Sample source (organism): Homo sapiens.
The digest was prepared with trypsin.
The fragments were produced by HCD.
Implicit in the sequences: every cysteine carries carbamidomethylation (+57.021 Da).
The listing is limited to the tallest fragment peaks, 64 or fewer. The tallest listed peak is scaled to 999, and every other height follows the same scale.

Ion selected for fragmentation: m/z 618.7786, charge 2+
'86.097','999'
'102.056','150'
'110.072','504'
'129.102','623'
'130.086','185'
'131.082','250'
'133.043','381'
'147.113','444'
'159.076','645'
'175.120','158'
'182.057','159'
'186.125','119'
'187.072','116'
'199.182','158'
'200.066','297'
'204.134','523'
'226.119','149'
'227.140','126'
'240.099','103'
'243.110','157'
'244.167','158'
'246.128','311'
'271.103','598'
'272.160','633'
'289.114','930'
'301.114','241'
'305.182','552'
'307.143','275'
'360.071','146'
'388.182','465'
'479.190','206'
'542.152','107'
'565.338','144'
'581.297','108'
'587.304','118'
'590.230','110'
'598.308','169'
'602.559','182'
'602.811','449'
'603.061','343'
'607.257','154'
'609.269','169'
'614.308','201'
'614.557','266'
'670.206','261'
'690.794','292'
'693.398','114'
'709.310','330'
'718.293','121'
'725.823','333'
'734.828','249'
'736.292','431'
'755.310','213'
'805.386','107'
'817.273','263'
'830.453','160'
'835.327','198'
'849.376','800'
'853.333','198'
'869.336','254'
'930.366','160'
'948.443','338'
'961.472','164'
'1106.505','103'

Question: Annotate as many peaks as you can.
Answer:
  147.113 y1 +K
  307.143 y2 +C
  479.190 y4 +GD
  736.292 y6 +EQ
  849.376 y7 +I
  948.443 y8 +V
  1106.505 y10 +SA
  289.114 b3 +[Carbamyl]-SSA
  388.182 b4 +V
  129.102 y1-H2O
  130.086 y1-NH3
  200.066 b2-H2O
  271.103 b3-H2O
  301.114 int(QGD)
  86.097 immonium L/I
  102.056 immonium E
  133.043 immonium C(cam)

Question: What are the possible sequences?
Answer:
* [Carbamyl]-SSAVIEQGDCK (0.99)

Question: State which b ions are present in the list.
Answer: b3 and b4.

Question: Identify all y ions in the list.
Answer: y1, y2, y4, y6, y7, y8 and y10.

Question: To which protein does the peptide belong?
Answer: PH-interacting protein (PHIP, Q8WWQ0), residues 1603 to 1613.